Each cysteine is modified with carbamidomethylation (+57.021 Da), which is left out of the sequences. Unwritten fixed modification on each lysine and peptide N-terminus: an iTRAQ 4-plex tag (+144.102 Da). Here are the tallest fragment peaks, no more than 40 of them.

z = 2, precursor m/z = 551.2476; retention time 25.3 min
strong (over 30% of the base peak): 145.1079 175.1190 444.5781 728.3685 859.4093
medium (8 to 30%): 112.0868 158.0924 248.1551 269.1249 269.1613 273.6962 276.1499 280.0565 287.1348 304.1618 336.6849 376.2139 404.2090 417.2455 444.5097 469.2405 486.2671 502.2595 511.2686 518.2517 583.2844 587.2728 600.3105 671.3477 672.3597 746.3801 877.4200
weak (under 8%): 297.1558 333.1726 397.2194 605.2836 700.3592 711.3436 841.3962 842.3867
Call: MGANS[+79.9663]LER (very high, 99%)
Modifications: phosphorylation on S5
Formula: C38[13C]3H73N13[15N]O17PS
Calculated mass: 1100.4807 Da
Precursor mass error: -0.1 ppm
Matched intensity: 55%
Backbone bonds with an ion: 7 of 7
From protein: Heterogeneous nuclear ribonucleoprotein M (HNRNPM, P52272)
Protein's organism: Homo sapiens
Measured neutral mass: 1100.481 Da
Residues whose order the peaks leave open: none
Fragment matches: {"175.1190": "y1", "728.3685": "y7-H3PO4", "145.1079": "cleaved tag", "518.2517": "b4", "404.2090": "b3", "502.2595": "prec-H3PO4++", "587.2728": "b5-H3PO4", "158.0924": "y1-NH3", "376.2139": "a3", "417.2455": "y3", "600.3105": "y5-H3PO4", "248.1551": "a1", "486.2671": "y4-H3PO4", "276.1499": "b1", "112.0868": "Imm-R-NH3", "304.1618": "y2", "671.3477": "y6-H3PO4", "287.1348": "y2-NH3", "700.3592": "b6-H3PO4", "333.1726": "b2"}

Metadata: Biological source: Homo sapiens. Experimental condition: strain: HCT116; material: cells; extract: IMAC phosphopeptide enrichment; itraq mix: metastatic clone (116, 117) and non-metastatic parent clone (114, 115). The proteins were cleaved with trypsin. Instrument | LTQ Orbitrap Velos.